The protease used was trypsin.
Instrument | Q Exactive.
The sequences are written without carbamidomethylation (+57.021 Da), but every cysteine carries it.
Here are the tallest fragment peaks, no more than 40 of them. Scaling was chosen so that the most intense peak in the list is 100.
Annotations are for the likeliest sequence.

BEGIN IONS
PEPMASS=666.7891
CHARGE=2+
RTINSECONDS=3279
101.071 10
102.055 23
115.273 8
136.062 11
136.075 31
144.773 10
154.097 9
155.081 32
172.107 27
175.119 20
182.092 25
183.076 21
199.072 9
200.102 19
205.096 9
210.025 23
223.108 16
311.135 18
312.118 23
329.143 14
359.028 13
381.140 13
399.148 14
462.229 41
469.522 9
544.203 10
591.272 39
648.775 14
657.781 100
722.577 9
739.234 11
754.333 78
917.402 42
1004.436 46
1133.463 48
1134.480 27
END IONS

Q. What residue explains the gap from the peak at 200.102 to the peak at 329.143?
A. Here the gap is 129.041, a match for glutamate (E) with its residue mass of 129.043.

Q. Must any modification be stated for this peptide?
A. No.

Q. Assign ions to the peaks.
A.
175.12,y1
462.23,y4
591.27,y5
754.33,y6
917.40,y7
1004.44,y8
1133.46,y9
200.10,b2
329.14,b3
182.09,b2-H2O
183.08,b2-NH3
311.14,b3-H2O
312.12,b3-NH3
399.15,b4-NH3
101.07,a1
172.11,a2
657.78,p-H2O^2+
102.06,immonium E
136.08,immonium Y

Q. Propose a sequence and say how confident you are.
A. QAESYYESAER (very strong, 99%)